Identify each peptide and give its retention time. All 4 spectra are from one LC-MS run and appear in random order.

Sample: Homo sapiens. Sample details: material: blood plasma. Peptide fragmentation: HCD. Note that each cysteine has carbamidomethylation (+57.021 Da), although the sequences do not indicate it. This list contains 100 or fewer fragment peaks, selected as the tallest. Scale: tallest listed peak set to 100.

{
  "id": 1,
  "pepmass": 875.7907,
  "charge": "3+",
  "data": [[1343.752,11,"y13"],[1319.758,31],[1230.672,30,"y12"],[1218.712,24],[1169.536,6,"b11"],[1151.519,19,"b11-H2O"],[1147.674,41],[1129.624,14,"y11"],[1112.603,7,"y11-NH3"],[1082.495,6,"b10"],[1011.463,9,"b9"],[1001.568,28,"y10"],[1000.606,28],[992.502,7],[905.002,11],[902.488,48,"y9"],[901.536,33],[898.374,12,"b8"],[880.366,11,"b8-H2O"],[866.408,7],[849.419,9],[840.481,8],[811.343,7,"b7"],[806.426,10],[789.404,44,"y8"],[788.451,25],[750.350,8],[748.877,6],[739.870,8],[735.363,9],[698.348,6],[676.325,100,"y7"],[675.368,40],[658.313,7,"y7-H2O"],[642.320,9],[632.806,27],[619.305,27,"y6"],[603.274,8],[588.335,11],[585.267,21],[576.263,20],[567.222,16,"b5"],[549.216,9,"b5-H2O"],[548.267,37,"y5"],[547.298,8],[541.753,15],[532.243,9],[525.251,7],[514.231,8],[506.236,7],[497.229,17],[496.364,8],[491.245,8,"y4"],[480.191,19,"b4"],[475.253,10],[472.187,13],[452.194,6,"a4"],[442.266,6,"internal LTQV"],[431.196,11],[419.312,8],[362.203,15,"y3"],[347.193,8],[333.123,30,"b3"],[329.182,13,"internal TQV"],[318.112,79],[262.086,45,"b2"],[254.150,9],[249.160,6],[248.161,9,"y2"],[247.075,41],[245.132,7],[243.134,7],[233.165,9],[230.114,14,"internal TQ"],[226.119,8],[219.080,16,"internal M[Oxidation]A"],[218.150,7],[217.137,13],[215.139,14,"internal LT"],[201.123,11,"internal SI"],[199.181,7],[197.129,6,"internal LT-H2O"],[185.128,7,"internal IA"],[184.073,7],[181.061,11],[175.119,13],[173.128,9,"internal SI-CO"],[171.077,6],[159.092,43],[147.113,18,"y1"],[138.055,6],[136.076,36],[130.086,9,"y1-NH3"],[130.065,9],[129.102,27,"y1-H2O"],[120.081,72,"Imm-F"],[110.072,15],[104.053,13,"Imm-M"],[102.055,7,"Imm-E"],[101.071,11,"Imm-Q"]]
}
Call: NM[Oxidation]AFSPFSIASLLTQVLLGAGENTK (high)
Elution time: 44.5 minutes

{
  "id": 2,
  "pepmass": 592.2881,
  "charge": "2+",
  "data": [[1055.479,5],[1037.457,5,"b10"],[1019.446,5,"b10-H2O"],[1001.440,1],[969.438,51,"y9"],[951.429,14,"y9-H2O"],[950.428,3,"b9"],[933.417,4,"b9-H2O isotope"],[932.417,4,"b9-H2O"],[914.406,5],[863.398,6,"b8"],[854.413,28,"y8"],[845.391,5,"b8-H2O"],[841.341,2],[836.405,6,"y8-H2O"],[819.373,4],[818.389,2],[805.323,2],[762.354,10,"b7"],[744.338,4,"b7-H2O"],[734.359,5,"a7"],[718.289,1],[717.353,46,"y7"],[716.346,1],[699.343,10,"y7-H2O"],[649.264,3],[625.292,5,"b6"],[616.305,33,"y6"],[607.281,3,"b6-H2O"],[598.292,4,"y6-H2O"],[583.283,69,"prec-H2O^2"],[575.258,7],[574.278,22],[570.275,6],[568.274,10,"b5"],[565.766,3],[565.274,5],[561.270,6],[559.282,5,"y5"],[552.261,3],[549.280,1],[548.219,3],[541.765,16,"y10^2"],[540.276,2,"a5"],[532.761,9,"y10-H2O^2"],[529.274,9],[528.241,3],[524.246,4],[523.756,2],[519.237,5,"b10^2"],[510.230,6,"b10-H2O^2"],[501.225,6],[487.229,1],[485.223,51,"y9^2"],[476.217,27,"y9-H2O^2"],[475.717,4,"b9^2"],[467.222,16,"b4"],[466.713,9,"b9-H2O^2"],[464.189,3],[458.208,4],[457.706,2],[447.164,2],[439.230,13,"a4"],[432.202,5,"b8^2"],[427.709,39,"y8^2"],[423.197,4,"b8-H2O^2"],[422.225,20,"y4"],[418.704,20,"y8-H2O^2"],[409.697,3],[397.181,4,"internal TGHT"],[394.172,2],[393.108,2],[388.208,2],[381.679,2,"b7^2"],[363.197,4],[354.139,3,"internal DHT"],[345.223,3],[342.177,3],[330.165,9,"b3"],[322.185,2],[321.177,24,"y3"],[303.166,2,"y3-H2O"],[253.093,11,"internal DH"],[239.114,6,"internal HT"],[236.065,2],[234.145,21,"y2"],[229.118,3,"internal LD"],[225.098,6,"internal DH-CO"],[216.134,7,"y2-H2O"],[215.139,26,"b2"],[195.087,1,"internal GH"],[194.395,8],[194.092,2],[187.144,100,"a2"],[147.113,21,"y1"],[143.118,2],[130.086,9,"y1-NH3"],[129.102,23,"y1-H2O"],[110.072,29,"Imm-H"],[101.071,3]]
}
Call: TLDHTGHTSSK (high)
Elution time: 5.7 minutes

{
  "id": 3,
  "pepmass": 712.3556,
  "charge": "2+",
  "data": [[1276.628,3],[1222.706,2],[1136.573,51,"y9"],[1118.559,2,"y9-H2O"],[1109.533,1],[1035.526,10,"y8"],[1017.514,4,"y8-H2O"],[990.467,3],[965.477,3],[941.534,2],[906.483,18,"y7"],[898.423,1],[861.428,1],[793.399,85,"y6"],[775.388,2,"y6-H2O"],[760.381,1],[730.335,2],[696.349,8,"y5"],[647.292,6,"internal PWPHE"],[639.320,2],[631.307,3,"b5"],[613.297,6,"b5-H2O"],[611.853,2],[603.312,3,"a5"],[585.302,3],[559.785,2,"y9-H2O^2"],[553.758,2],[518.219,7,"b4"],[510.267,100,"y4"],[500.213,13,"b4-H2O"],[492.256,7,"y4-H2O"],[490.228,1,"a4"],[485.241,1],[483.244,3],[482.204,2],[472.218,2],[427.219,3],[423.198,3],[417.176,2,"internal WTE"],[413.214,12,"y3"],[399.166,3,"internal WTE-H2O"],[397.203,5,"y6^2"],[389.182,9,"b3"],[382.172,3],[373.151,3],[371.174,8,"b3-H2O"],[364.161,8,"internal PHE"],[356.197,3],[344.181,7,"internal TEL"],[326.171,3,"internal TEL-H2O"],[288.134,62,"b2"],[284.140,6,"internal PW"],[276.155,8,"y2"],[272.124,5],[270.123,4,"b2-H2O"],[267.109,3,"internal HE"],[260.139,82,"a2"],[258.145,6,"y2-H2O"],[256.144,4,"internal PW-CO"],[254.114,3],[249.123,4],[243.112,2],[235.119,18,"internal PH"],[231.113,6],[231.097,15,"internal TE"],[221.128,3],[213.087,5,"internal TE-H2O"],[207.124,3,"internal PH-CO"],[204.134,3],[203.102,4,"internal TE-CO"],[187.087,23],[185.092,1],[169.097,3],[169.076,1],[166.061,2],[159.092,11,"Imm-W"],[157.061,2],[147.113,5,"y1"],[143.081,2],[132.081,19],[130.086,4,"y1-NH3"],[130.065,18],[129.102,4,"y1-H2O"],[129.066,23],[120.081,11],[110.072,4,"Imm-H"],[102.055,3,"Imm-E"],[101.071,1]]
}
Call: TWTELPWPHEK (high)
Elution time: 32.6 minutes

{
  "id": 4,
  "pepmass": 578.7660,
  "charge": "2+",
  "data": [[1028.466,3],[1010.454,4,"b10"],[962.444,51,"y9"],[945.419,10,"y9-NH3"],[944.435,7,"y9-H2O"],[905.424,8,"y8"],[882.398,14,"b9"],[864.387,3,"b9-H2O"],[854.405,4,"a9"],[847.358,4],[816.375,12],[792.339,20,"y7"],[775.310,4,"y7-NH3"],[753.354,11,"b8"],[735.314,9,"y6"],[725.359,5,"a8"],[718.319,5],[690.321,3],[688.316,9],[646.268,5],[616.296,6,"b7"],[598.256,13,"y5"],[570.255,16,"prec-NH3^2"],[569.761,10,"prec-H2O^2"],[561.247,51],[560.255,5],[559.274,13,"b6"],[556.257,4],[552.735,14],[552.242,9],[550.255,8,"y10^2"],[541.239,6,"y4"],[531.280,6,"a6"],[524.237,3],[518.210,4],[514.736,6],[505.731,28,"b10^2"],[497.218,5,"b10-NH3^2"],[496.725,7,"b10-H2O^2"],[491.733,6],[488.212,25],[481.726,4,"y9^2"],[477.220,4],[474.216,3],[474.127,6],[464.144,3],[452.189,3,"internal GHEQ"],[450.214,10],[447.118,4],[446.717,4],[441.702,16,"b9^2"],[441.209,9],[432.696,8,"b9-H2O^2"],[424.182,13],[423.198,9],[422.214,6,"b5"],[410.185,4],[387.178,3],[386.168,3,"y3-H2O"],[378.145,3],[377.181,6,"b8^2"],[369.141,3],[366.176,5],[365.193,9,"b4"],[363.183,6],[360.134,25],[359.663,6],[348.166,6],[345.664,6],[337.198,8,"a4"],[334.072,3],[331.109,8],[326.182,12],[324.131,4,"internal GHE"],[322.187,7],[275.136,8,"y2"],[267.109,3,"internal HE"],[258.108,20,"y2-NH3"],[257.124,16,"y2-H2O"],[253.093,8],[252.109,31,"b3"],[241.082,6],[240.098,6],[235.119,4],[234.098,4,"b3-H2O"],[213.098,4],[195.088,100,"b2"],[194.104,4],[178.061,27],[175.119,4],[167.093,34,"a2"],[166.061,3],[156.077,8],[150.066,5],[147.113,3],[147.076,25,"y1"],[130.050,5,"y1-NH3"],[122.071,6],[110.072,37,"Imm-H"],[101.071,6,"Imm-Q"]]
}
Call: GHGLGHGHEQQ (high)
Elution time: 5.7 minutes